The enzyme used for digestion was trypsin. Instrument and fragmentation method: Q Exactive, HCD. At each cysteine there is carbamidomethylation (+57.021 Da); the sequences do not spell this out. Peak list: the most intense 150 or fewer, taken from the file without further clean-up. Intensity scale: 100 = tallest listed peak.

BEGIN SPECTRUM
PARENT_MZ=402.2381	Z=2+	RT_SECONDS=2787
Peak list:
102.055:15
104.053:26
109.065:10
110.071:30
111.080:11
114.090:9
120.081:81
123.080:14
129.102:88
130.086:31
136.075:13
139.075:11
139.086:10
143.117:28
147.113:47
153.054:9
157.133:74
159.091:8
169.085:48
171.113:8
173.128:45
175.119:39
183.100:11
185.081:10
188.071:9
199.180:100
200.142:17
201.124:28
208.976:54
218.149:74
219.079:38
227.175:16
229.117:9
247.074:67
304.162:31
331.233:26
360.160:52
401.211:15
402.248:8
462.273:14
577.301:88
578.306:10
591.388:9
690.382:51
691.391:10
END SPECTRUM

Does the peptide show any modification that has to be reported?
Negative.

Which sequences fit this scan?
1. LLDMLAK	98%

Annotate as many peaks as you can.
199.180 a2, 129.102 y1-H2O, 577.301 y5, 218.149 y2, 360.160 LDM internal, 690.382 y6, 147.113 y1, 130.086 y1-NH3, 201.124 y2-NH3, 104.053 imm(M), 331.233 y3, 227.175 b2, 462.273 y4, 691.391 y6 isotope, 578.306 y5 isotope